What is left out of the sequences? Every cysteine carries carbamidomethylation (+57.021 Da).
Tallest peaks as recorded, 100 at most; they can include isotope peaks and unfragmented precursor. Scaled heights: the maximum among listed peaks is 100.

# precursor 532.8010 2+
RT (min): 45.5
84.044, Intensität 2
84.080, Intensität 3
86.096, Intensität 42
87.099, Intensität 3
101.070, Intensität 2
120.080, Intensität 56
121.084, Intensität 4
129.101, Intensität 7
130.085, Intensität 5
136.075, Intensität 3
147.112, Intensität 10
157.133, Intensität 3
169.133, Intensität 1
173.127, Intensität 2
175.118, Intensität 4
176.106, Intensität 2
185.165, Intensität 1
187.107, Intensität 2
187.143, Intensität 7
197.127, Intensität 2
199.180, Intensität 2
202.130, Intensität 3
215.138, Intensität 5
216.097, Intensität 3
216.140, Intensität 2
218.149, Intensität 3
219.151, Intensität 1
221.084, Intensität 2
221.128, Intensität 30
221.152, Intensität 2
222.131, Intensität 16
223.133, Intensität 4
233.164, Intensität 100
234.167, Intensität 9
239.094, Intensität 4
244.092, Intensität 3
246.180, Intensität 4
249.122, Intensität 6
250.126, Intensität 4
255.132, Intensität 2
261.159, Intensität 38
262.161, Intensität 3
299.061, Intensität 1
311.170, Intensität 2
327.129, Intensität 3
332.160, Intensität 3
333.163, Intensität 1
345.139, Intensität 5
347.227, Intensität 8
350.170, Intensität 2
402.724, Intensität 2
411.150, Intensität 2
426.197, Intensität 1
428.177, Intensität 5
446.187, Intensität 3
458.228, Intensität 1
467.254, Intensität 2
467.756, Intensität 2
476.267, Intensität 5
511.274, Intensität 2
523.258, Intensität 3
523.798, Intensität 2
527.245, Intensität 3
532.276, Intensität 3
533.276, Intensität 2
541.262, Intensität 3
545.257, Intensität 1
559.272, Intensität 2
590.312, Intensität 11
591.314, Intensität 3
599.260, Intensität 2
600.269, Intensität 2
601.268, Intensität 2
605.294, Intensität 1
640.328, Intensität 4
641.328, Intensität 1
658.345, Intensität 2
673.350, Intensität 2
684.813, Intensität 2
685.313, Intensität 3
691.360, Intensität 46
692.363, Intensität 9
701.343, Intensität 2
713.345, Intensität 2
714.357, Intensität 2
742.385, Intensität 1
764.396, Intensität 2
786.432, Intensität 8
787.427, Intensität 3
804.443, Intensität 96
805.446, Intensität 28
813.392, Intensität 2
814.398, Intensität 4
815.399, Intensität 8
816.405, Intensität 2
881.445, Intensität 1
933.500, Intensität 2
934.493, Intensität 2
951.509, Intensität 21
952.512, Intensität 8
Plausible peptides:
1. LFLTNETVK - 99%
Mods: none
Calculated monoisotopic mass: 1063.5914 Da
Intensity explained: 76%
Cleavages seen: 8 of 8
Measured neutral mass: 1063.587 Da
Residues the ladder does not order: none
Explained peaks: 233.164 -> a2; 804.443 -> y7; 120.080 -> Imm-F; 691.360 -> y6; 86.096 -> Imm-L/I; 261.159 -> b2; 805.446 -> y7 13C; 951.509 -> y8; 590.312 -> y5; 147.112 -> y1; 692.363 -> y6 13C; 234.167 -> a2 13C; 786.432 -> y7-H2O; 952.512 -> y8 13C; 347.227 -> y3; 187.143 -> internal LT-CO; 129.101 -> y1-H2O; 476.267 -> y4; 130.085 -> y1-NH3; 345.139 -> internal TNE; 215.138 -> internal LT; 246.180 -> y2; 121.084 -> Imm-F 13C; 244.092 -> internal NE; 216.097 -> internal TN; 327.129 -> internal TNE-H2O; 84.080 -> Imm-K-NH3; 262.161 -> b2 13C; 87.099 -> Imm-L/I 13C; 591.314 -> y5 13C; 446.187 -> internal TNET; 933.500 -> y8-H2O; 701.343 -> b6-NH3; 673.350 -> y6-H2O; 402.724 -> y7++; 467.756 -> y8-H2O++ 13C; 467.254 -> y8-H2O++; 216.140 -> internal LT 13C; 523.798 -> p-H2O++; 84.044 -> Imm-E-H2O; 197.127 -> internal LT-H2O

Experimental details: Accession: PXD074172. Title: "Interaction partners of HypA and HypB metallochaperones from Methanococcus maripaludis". The sample material stems from Methanococcus maripaludis. The sample: material: Strep-Tactin affinity-purified protein complexes. Proteolytic enzyme: trypsin. Spectra from Orbitrap Fusion Lumos.